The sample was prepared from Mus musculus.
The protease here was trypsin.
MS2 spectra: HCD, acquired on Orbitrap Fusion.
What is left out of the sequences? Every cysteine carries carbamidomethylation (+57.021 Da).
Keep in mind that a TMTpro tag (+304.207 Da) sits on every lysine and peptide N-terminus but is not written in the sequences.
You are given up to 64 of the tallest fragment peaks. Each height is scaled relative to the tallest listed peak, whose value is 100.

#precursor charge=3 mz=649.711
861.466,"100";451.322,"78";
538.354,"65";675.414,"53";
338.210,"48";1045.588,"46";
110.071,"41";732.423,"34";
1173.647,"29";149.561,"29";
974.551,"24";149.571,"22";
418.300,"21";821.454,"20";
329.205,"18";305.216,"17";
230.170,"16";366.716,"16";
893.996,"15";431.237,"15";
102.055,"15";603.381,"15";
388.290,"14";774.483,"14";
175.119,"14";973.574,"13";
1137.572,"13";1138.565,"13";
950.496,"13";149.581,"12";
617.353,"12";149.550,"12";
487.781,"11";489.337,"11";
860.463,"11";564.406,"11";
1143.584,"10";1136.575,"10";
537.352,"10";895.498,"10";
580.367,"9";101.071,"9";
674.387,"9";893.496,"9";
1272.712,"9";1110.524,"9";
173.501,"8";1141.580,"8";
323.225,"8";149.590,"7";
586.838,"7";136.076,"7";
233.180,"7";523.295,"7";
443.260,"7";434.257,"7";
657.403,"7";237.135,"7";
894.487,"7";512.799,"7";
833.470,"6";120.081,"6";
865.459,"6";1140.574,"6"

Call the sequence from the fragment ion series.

For the precursor at m/z 649.711 in charge state 3+, the neutral mass is 1946.111 Da.

y series read C-terminus first; origin at water plus a proton (19.018):
y1 451.322: +432.304 = K(+304.21)
y2 538.354: +87.032 = S
y3 675.414: +137.060 = H
y4 774.483: +99.069 = V
y6 973.574: +199.091 = a gap, perhaps A + Q
Spacing between the final y ion and MH+: 973.54 = an unread stretch

b ladder from the N-terminus, baseline proton = 1.007:
b1 418.300: +417.293 = L/I with the terminal +304.21
b2 489.337: +71.037 = A
b3 603.381: +114.044 = N
b4 732.423: +129.042 = E
b5 861.466: +129.043 = E
b6 974.551: +113.085 = L/I
b7 1045.588: +71.037 = A
b8 1173.647: +128.059 = Q
b9 1272.712: +99.065 = V
From the last b ion up to MH+ less water: 656.40 = an unread stretch

LANEEIAQVHSK matches; calculated mass 1946.108 Da. The steps do not tell L from I, so the letters chosen there are not shown by the ladders.

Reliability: 99%
Assigned peaks: Q immonium at 101.071, E immonium at 102.055, H immonium at 110.071, int VH at 237.135, tag ion at 305.216, y3-H2O^2+ at 329.205, y3^2+ at 338.210, b1 at 418.300, y5-NH3^2+ at 443.260, y1 at 451.322, b2 at 489.337, y2 at 538.354, b3 at 603.381, y3-H2O at 657.403, y3 at 675.414, b4 at 732.423, y4 at 774.483, a5 at 833.470, b5 at 861.466, y6 at 973.574, b6 at 974.551, b7 at 1045.588, b8 at 1173.647, b9 at 1272.712